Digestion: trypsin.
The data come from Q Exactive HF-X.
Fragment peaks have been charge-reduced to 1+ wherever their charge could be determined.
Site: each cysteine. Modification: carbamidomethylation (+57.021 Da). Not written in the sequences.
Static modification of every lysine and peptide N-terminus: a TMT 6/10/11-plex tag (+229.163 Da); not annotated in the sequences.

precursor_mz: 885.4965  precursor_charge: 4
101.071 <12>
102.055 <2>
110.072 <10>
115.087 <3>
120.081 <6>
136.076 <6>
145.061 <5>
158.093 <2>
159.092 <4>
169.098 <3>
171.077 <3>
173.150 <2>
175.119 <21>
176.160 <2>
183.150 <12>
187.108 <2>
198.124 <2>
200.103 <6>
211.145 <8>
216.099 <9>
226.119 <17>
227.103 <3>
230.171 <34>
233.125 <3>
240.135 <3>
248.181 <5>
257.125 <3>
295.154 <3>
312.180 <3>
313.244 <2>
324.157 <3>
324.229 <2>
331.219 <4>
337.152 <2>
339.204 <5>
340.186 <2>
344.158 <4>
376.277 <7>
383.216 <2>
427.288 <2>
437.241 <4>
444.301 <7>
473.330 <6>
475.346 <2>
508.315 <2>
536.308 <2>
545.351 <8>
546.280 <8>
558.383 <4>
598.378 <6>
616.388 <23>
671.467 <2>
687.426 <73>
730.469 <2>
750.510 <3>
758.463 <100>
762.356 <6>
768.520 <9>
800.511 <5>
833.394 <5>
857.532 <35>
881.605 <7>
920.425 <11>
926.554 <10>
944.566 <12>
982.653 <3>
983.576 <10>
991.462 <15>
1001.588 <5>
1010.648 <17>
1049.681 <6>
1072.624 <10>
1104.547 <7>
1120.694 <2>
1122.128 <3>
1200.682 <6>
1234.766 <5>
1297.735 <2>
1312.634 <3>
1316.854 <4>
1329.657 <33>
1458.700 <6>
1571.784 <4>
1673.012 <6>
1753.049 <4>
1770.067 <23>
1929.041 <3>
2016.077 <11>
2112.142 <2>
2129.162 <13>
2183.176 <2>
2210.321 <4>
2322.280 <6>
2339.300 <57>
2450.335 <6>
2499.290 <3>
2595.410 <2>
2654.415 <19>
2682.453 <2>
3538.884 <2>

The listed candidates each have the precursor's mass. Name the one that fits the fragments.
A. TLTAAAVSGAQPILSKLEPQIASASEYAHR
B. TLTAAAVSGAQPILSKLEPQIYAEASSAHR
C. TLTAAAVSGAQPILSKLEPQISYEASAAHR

It's A: TLTAAAVSGAQPILSKLEPQIASASEYAHR. Number of matched b and y ions: 31 for A, 27 for B and 27 for C.

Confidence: 99%
Ions assigned:
m/z 175.119: y(1)
m/z 312.180: y(2)
m/z 383.216: y(3)
m/z 546.280: y(4)
m/z 762.356: y(6)
m/z 833.394: y(7)
m/z 920.425: y(8)
m/z 991.462: y(9)
m/z 1104.547: y(10)
m/z 1329.657: y(12)
m/z 1458.700: y(13)
m/z 1571.784: y(14)
m/z 1929.041: y(15)
m/z 2016.077: y(16)
m/z 2129.162: y(17)
m/z 2339.300: y(19)
m/z 2595.410: y(22)
m/z 2682.453: y(23)
m/z 331.219: b(1)
m/z 444.301: b(2)
m/z 545.351: b(3)
m/z 616.388: b(4)
m/z 687.426: b(5)
m/z 758.463: b(6)
m/z 857.532: b(7)
m/z 944.566: b(8)
m/z 1001.588: b(9)
m/z 1072.624: b(10)
m/z 1200.682: b(11)
m/z 1297.735: b(12)
m/z 2210.321: b(18)
m/z 158.093: y(1)-17
m/z 295.154: y(2)-17
m/z 1312.634: y(12)-17
m/z 2112.142: y(17)-17
m/z 2322.280: y(19)-17
m/z 2450.335: y(20)-17
m/z 598.378: b(4)-18
m/z 926.554: b(8)-18
m/z 983.576: b(9)-18
m/z 730.469: a(6)
m/z 145.061: SG internal
m/z 169.098: VS-18 internal
m/z 183.150: PI-28 internal
m/z 187.108: VS internal
m/z 198.124: QP-28 internal
m/z 200.103: AQ internal
m/z 211.145: PI internal
m/z 216.099: SGA internal
m/z 226.119: QP internal
m/z 227.103: EP internal
m/z 257.125: GAQ internal
m/z 324.229: PIL internal
m/z 339.204: QPI internal
m/z 340.186: LEP internal
m/z 344.158: SGAQ internal
m/z 558.383: LSK internal
m/z 671.467: ILSK internal
m/z 768.520: PILSK internal
m/z 881.605: PILSKL internal
m/z 101.071: immonium Q
m/z 102.055: immonium E
m/z 110.072: immonium H
m/z 136.076: immonium Y
m/z 230.171: intact tag